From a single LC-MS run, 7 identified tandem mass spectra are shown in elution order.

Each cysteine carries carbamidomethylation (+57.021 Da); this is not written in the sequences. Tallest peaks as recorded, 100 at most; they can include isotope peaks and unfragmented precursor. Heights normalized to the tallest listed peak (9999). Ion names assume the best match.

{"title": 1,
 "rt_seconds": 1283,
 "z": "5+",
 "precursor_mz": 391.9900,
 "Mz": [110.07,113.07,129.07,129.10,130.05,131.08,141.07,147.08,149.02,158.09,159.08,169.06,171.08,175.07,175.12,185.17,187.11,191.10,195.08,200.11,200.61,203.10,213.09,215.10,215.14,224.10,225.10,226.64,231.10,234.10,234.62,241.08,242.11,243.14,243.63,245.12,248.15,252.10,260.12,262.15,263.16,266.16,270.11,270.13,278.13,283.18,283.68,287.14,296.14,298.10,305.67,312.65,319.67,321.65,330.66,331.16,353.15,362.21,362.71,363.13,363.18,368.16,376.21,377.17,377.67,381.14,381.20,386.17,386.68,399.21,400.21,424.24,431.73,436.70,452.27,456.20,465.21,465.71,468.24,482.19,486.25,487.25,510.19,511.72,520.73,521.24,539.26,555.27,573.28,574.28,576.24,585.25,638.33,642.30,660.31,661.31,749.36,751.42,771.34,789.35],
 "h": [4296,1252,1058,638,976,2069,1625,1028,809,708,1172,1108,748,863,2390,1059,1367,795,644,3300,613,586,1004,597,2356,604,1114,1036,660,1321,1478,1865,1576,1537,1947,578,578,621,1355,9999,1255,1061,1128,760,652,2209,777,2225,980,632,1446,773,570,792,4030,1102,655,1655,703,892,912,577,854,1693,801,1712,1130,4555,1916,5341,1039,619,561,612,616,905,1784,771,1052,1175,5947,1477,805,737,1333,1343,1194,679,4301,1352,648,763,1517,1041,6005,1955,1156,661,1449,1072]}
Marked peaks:
* 175.12 = y_1+ +R
* 262.15 = y_2+ +S
* 399.21 = y_3+ +H
* 200.11 = y_3++
* 486.25 = y_4+ +S
* 243.63 = y_4++
* 573.28 = y_5+ +S
* 287.14 = y_5++
* 660.31 = y_6+ +S
* 330.66 = y_6++
* 789.35 = y_7+ +E
* 159.08 = b_2+ +GT
* 296.14 = b_3+ +H
* 424.24 = b_4+ +K
* 539.26 = b_5+ +D
* 270.13 = b_5++
* 638.33 = b_6+ +V
* 319.67 = b_6++
* 751.42 = b_7+ +L
* 376.21 = b_7++
* 158.09 = y_1-NH3+
* 245.12 = y_2-NH3+
* 381.20 = y_3-H2O+
* 191.10 = y_3-H2O++
* 468.24 = y_4-H2O+
* 234.62 = y_4-H2O++
* 555.27 = y_5-H2O+
* 642.30 = y_6-H2O+
* 321.65 = y_6-H2O++
* 771.34 = y_7-H2O+
* 386.17 = y_7-H2O++
* 436.70 = y_8-H2O++
* 465.21 = y_9-H2O++
* 141.07 = b_2-H2O+
* 278.13 = b_3-H2O+
* 431.73 = b_8-H2O++
* 131.08 = a_2+
* 147.08 = SS-CO internal
* 175.07 = SS internal
* 187.11 = DV-CO internal
* 203.10 = TE-CO internal
* 213.09 = TE-H2O internal
* 215.10 = DV internal
* 215.14 = LE-CO internal
* 225.10 = SH internal
* 231.10 = TE internal
* 243.14 = LE internal
* 266.16 = HK internal
* 110.07 = imm. H
* 200.61 = y_3++ isotope
* 263.16 = y_2+ isotope
* 331.16 = y_6++ isotope
* 386.68 = y_7-H2O++ isotope
* 400.21 = y_3+ isotope
* 465.71 = y_9-H2O++ isotope
* 487.25 = y_4+ isotope
* 574.28 = y_5+ isotope
* 661.31 = y_6+ isotope
Shortlist:
1. GTHKDVLEEGTESSSHSR (99%)

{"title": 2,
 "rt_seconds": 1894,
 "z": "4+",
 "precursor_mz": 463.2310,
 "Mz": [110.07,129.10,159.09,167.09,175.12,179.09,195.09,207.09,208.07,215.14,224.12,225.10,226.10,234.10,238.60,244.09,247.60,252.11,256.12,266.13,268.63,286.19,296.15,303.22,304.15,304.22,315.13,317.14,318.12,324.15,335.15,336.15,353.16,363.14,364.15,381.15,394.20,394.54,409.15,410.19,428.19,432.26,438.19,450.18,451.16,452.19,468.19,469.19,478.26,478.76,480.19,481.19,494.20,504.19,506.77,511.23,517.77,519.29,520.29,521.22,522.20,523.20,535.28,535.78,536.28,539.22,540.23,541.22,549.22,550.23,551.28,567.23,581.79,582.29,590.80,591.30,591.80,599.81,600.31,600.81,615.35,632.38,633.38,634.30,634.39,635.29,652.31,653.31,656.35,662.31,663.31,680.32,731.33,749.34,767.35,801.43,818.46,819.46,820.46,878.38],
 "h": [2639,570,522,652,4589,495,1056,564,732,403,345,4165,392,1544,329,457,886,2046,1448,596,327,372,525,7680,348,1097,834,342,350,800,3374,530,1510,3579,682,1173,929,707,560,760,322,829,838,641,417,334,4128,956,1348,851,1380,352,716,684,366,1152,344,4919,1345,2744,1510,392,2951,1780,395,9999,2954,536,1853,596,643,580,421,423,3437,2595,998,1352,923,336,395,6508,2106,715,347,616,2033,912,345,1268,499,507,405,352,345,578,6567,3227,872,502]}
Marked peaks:
* 175.12 = y_1+ +R
* 303.22 = y_2+ +K
* 432.26 = y_3+ +E
* 519.29 = y_4+ +S
* 632.38 = y_5+ +L
* 818.46 = y_6+ +W
* 478.26 = y_7++ +H
* 506.77 = y_8++ +G
* 535.28 = y_9++ +G
* 599.81 = y_10++ +E
* 656.35 = y_11++ +L
* 225.10 = b_2+ +SH
* 353.16 = b_3+ +Q
* 468.19 = b_4+ +D
* 539.22 = b_5+ +A
* 652.31 = b_6+ +L
* 286.19 = y_2-NH3+
* 615.35 = y_5-NH3+
* 801.43 = y_6-NH3+
* 590.80 = y_10-H2O++
* 207.09 = b_2-H2O+
* 335.15 = b_3-H2O+
* 450.18 = b_4-H2O+
* 451.16 = b_4-NH3+
* 522.20 = b_5-NH3+
* 634.30 = b_6-H2O+
* 511.23 = a_5+
* 167.09 = GH-CO internal
* 195.09 = GH internal
* 244.09 = QD internal
* 252.11 = GGH internal
* 266.13 = HQ internal
* 296.15 = HW-CO internal
* 315.13 = QDA internal
* 324.15 = HW internal
* 381.15 = HQD internal
* 438.19 = GGHW internal
* 452.19 = HQDA internal
* 110.07 = imm. H
* 159.09 = imm. W
* 226.10 = b_2+ isotope
* 304.22 = y_2+ isotope
* 336.15 = b_3-H2O+ isotope
* 469.19 = b_4+ isotope
* 478.76 = y_7++ isotope
* 520.29 = y_4+ isotope
* 523.20 = b_5-NH3+ isotope
* 535.78 = y_9++ isotope
* 536.28 = y_9++ 2nd isotope
* 540.23 = b_5+ isotope
* 591.30 = y_10-H2O++ isotope
* 591.80 = y_10-H2O++ 2nd isotope
* 600.31 = y_10++ isotope
* 600.81 = y_10++ 2nd isotope
* 633.38 = y_5+ isotope
* 634.39 = y_5+ 2nd isotope
* 653.31 = b_6+ isotope
* 819.46 = y_6+ isotope
* 820.46 = y_6+ 2nd isotope
Shortlist:
1. SHQDALEGGHWLSEKR (99%)

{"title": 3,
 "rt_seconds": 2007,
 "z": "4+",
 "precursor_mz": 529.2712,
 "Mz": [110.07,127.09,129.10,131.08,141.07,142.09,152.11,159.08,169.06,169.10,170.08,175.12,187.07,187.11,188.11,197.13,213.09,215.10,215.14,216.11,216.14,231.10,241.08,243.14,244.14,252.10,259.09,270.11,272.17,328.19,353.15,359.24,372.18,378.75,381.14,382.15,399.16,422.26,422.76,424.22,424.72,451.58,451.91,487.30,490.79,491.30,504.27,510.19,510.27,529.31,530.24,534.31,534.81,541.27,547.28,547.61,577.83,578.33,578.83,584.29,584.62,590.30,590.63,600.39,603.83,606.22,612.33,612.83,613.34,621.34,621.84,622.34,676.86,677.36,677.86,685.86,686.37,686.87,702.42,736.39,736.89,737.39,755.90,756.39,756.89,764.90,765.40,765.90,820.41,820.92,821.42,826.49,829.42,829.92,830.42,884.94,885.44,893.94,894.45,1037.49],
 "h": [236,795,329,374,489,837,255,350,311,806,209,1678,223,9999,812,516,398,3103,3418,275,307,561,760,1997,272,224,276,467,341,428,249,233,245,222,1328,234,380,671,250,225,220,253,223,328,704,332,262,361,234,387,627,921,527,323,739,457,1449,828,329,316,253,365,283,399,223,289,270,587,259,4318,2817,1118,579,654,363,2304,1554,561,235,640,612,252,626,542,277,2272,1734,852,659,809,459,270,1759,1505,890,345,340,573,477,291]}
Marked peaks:
* 487.30 = y_4+
* 600.39 = y_5+ +L
* 378.75 = y_6++ +R
* 422.26 = y_7++ +S
* 490.79 = y_8++ +H
* 534.31 = y_9++ +S
* 577.83 = y_10++ +S
* 621.34 = y_11++ +S
* 685.86 = y_12++ +E
* 736.39 = y_13++ +T
* 764.90 = y_14++ +G
* 510.27 = y_14+++
* 829.42 = y_15++ +E
* 893.94 = y_16++ +E
* 215.10 = b_2+ +DV
* 328.19 = b_3+ +L
* 129.10 = y_1-H2O+
* 826.49 = y_7-NH3+
* 612.33 = y_11-H2O++
* 612.83 = y_11-NH3++
* 676.86 = y_12-H2O++
* 755.90 = y_14-H2O++
* 820.41 = y_15-H2O++
* 884.94 = y_16-H2O++
* 187.11 = a_2+
* 131.08 = GT-CO internal
* 141.07 = GT-H2O internal
* 159.08 = GT internal
* 169.06 = EG-H2O internal
* 187.07 = EG internal
* 213.09 = TE-H2O internal
* 215.14 = LE-CO internal
* 231.10 = TE internal
* 241.08 = EE-H2O internal
* 243.14 = LE internal
* 259.09 = EE internal
* 372.18 = LEE internal
* 110.07 = imm. H
* 188.11 = a_2+ isotope
* 216.11 = b_2+ isotope
* 216.14 = LE-CO internal isotope
* 244.14 = LE internal isotope
* 422.76 = y_7++ isotope
* 534.81 = y_9++ isotope
* 578.33 = y_10++ isotope
* 578.83 = y_10++ 2nd isotope
* 613.34 = y_11-NH3++ isotope
* 621.84 = y_11++ isotope
* 622.34 = y_11++ 2nd isotope
* 677.36 = y_12-H2O++ isotope
* 677.86 = y_12-H2O++ 2nd isotope
* 686.37 = y_12++ isotope
* 686.87 = y_12++ 2nd isotope
* 736.89 = y_13++ isotope
* 737.39 = y_13++ 2nd isotope
* 756.39 = y_14-H2O++ isotope
* 756.89 = y_14-H2O++ 2nd isotope
* 765.40 = y_14++ isotope
* 765.90 = y_14++ 2nd isotope
* 820.92 = y_15-H2O++ isotope
* 821.42 = y_15-H2O++ 2nd isotope
* 829.92 = y_15++ isotope
* 830.42 = y_15++ 2nd isotope
* 885.44 = y_16-H2O++ isotope
* 894.45 = y_16++ isotope
Shortlist:
1. DVLEEGTESSSHSRLSPRK (99%)

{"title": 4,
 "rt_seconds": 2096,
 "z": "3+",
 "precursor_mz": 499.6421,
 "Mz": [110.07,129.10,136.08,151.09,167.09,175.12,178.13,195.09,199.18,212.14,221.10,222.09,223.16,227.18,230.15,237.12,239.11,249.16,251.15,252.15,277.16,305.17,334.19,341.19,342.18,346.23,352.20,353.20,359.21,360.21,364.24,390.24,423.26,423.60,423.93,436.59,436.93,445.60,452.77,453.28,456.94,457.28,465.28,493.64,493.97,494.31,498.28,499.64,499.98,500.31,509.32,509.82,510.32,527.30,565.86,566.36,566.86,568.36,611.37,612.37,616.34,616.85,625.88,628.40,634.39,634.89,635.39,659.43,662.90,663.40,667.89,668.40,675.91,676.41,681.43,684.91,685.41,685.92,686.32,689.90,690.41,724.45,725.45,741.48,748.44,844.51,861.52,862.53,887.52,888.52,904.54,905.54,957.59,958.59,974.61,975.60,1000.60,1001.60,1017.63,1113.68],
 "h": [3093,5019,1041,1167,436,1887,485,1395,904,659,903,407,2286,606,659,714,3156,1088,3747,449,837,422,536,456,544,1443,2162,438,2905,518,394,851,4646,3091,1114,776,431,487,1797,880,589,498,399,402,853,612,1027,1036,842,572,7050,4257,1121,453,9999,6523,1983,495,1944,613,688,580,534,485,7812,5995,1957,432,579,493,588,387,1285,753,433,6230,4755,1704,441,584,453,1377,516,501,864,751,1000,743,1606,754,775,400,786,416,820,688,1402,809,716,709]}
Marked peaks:
* 175.12 = y_1+ +R
* 359.21 = y_3+ +PS
* 628.40 = y_5+ +LR
* 741.48 = y_6+ +I
* 904.54 = y_7+ +Y
* 452.77 = y_7++
* 1017.63 = y_8+ +L
* 509.32 = y_8++
* 565.86 = y_9++ +L
* 634.39 = y_10++ +H
* 423.26 = y_10+++
* 684.91 = y_11++ +T
* 456.94 = y_11+++
* 230.15 = b_2+ +KT
* 341.19 = y_3-H2O+
* 342.18 = y_3-NH3+
* 611.37 = y_5-NH3+
* 724.45 = y_6-NH3+
* 887.52 = y_7-NH3+
* 1000.60 = y_8-NH3+
* 1113.68 = y_9-NH3+
* 625.88 = y_10-NH3++
* 675.91 = y_11-H2O++
* 212.14 = b_2-H2O+
* 493.64 = precursor-H2O+++
* 493.97 = precursor-NH3+++
* 499.64 = precursor+++
* 199.18 = LL-CO internal
* 221.10 = TH-H2O internal
* 223.16 = HL-CO internal
* 227.18 = LL internal
* 239.11 = TH internal
* 249.16 = LY-CO internal
* 251.15 = HL internal
* 277.16 = LY internal
* 334.19 = THL-H2O internal
* 352.20 = THL internal
* 364.24 = HLL internal
* 390.24 = LLY internal
* 465.28 = THLL internal
* 527.30 = HLLY internal
* 110.07 = imm. H
* 136.08 = imm. Y
* 252.15 = HL internal isotope
* 353.20 = THL internal isotope
* 360.21 = y_3+ isotope
* 423.60 = y_10+++ isotope
* 423.93 = y_10+++ 2nd isotope
* 453.28 = y_7++ isotope
* 457.28 = y_11+++ isotope
* 494.31 = precursor-NH3+++ isotope
* 499.98 = precursor+++ isotope
* 500.31 = precursor+++ 2nd isotope
* 509.82 = y_8++ isotope
* 510.32 = y_8++ 2nd isotope
* 566.36 = y_9++ isotope
* 566.86 = y_9++ 2nd isotope
* 612.37 = y_5-NH3+ isotope
* 634.89 = y_10++ isotope
* 635.39 = y_10++ 2nd isotope
* 676.41 = y_11-H2O++ isotope
* 685.41 = y_11++ isotope
* 685.92 = y_11++ 2nd isotope
* 725.45 = y_6-NH3+ isotope
* 888.52 = y_7-NH3+ isotope
* 905.54 = y_7+ isotope
* 1001.60 = y_8-NH3+ isotope
Shortlist:
1. KTHLLYILRPSR (99%)

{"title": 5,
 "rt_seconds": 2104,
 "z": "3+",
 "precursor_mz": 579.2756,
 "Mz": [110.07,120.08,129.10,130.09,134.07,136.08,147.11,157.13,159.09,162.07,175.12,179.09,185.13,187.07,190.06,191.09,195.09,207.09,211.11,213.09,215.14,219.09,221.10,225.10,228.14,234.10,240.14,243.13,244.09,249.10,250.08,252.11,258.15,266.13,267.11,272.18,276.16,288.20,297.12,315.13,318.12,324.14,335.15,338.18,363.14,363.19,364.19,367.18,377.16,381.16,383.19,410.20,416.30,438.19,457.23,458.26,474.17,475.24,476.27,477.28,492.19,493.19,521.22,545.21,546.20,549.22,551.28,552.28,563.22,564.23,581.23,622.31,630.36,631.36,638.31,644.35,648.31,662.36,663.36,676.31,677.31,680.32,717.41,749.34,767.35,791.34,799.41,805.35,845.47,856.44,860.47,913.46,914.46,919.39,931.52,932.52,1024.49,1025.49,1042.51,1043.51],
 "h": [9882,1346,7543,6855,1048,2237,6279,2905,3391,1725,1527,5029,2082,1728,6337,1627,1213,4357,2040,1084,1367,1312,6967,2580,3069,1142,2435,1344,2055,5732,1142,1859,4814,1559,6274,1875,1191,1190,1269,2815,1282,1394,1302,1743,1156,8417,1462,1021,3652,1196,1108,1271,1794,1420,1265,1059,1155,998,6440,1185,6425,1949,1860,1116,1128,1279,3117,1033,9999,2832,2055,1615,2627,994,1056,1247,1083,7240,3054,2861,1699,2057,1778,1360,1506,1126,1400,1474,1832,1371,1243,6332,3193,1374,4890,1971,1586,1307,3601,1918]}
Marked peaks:
* 147.11 = y_1+ +K
* 276.16 = y_2+ +E
* 363.19 = y_3+ +S
* 476.27 = y_4+ +L
* 662.36 = y_5+ +W
* 799.41 = y_6+ +H
* 856.44 = y_7+ +G
* 913.46 = y_8+ +G
* 457.23 = y_8++
* 1042.51 = y_9+ +E
* 267.11 = b_2+ +(+42.01)-SH
* 581.23 = b_5+ +QDA
* 129.10 = y_1-H2O+
* 130.09 = y_1-NH3+
* 258.15 = y_2-H2O+
* 458.26 = y_4-H2O+
* 644.35 = y_5-H2O+
* 1024.49 = y_9-H2O+
* 249.10 = b_2-H2O+
* 377.16 = b_3-H2O+
* 492.19 = b_4-H2O+
* 563.22 = b_5-H2O+
* 676.31 = b_6-H2O+
* 805.35 = b_7-H2O+
* 919.39 = b_9-H2O+
* 157.13 = AL-CO internal
* 185.13 = AL internal
* 187.07 = DA internal
* 195.09 = GH internal
* 215.14 = LE-CO internal
* 243.13 = LE internal
* 244.09 = QD internal
* 252.11 = GGH internal
* 266.13 = HQ internal
* 315.13 = QDA internal
* 324.14 = HW internal
* 438.19 = GGHW internal
* 110.07 = imm. H
* 159.09 = imm. W
* 364.19 = y_3+ isotope
* 477.28 = y_4+ isotope
* 493.19 = b_4-H2O+ isotope
* 564.23 = b_5-H2O+ isotope
* 663.36 = y_5+ isotope
* 677.31 = b_6-H2O+ isotope
* 914.46 = y_8+ isotope
* 1025.49 = y_9-H2O+ isotope
* 1043.51 = y_9+ isotope
Shortlist:
1. (+42.01)-SHQDALEGGHWLSEK (99%)

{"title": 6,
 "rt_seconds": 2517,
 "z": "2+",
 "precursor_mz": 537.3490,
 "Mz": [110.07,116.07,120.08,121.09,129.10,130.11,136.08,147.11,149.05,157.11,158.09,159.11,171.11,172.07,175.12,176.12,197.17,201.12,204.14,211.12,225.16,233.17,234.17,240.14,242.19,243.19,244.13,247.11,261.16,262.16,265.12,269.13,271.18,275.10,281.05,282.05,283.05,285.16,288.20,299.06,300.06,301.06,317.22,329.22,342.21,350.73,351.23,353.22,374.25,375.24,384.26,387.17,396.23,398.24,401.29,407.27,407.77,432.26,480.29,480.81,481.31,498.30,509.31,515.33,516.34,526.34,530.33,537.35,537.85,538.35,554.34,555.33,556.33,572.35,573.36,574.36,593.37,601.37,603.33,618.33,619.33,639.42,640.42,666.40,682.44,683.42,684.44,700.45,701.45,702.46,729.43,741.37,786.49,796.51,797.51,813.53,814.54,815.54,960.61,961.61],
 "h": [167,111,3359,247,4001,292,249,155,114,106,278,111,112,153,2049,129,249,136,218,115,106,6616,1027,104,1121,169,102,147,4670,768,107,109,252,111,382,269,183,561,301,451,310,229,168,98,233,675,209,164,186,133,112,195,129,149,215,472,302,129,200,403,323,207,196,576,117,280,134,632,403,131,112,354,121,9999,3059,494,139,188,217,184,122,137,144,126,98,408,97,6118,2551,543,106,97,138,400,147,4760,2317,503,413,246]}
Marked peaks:
* 175.12 = y_1+ +R
* 288.20 = y_2+ +L
* 401.29 = y_3+ +L
* 515.33 = y_4+ +N
* 572.35 = y_5+ +G
* 700.45 = y_6+ +K
* 350.73 = y_6++
* 813.53 = y_7+ +L
* 407.27 = y_7++
* 960.61 = y_8+ +F
* 480.81 = y_8++
* 261.16 = b_2+ +LF
* 374.25 = b_3+ +L
* 786.49 = b_7+
* 157.11 = y_1-H2O+
* 158.09 = y_1-NH3+
* 271.18 = y_2-NH3+
* 384.26 = y_3-NH3+
* 555.33 = y_5-NH3+
* 683.42 = y_6-NH3+
* 342.21 = y_6-NH3++
* 796.51 = y_7-NH3+
* 233.17 = a_2+
* 172.07 = GN internal
* 242.19 = LK internal
* 285.16 = GNL internal
* 398.24 = GNLL internal
* 120.08 = imm. F
* 121.09 = imm. F isotope
* 176.12 = y_1+ isotope
* 234.17 = a_2+ isotope
* 243.19 = LK internal isotope
* 262.16 = b_2+ isotope
* 351.23 = y_6++ isotope
* 407.77 = y_7++ isotope
* 481.31 = y_8++ isotope
* 516.34 = y_4+ isotope
* 556.33 = y_5-NH3+ isotope
* 573.36 = y_5+ isotope
* 574.36 = y_5+ 2nd isotope
* 701.45 = y_6+ isotope
* 702.46 = y_6+ 2nd isotope
* 797.51 = y_7-NH3+ isotope
* 814.54 = y_7+ isotope
* 815.54 = y_7+ 2nd isotope
* 961.61 = y_8+ isotope
Shortlist:
1. LFLKGNLLR (99%)

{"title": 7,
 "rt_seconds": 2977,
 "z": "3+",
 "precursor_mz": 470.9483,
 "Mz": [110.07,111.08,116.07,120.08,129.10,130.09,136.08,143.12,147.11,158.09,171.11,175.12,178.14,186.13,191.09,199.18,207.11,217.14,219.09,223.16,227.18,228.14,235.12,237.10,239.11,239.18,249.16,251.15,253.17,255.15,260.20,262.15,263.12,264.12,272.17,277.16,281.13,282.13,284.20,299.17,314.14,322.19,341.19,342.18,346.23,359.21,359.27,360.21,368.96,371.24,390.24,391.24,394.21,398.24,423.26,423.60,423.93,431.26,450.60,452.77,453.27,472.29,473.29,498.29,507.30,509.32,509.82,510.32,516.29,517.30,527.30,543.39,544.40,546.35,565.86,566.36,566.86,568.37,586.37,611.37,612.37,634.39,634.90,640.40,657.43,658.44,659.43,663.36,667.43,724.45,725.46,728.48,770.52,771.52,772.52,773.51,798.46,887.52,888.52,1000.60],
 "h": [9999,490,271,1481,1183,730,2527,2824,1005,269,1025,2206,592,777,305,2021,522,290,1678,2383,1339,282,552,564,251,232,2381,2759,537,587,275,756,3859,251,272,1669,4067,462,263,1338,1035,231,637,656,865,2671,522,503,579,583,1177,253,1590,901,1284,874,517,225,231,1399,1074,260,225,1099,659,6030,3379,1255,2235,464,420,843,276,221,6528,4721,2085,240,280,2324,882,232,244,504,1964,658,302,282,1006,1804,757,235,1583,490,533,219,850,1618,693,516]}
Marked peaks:
* 175.12 = y_1+ +R
* 262.15 = y_2+ +S
* 359.21 = y_3+ +P
* 371.24 = y_6++ +ILR
* 452.77 = y_7++ +Y
* 509.32 = y_8++ +L
* 565.86 = y_9++ +L
* 634.39 = y_10++ +H
* 423.26 = y_10+++
* 281.13 = b_2+ +(+42.01)-TH
* 394.21 = b_3+ +L
* 507.30 = b_4+ +L
* 158.09 = y_1-NH3+
* 341.19 = y_3-H2O+
* 342.18 = y_3-NH3+
* 498.29 = y_4-NH3+
* 611.37 = y_5-NH3+
* 724.45 = y_6-NH3+
* 887.52 = y_7-NH3+
* 1000.60 = y_8-NH3+
* 263.12 = b_2-H2O+
* 116.07 = a_1+
* 199.18 = LL-CO internal
* 223.16 = HL-CO internal
* 227.18 = LL internal
* 249.16 = LY-CO internal
* 251.15 = HL internal
* 277.16 = LY internal
* 390.24 = LLY internal
* 527.30 = HLLY internal
* 546.35 = YILR internal
* 110.07 = imm. H
* 136.08 = imm. Y
* 111.08 = imm. H isotope
* 264.12 = b_2-H2O+ isotope
* 282.13 = b_2+ isotope
* 360.21 = y_3+ isotope
* 391.24 = LLY internal isotope
* 423.60 = y_10+++ isotope
* 423.93 = y_10+++ 2nd isotope
* 453.27 = y_7++ isotope
* 509.82 = y_8++ isotope
* 510.32 = y_8++ 2nd isotope
* 566.36 = y_9++ isotope
* 566.86 = y_9++ 2nd isotope
* 612.37 = y_5-NH3+ isotope
* 634.90 = y_10++ isotope
* 725.46 = y_6-NH3+ isotope
* 888.52 = y_7-NH3+ isotope
Shortlist:
1. (+42.01)-THLLYILRPSR (99%)

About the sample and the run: Material from Homo sapiens was analysed. The digest was prepared with trypsin. MS/MS fragmentation: HCD.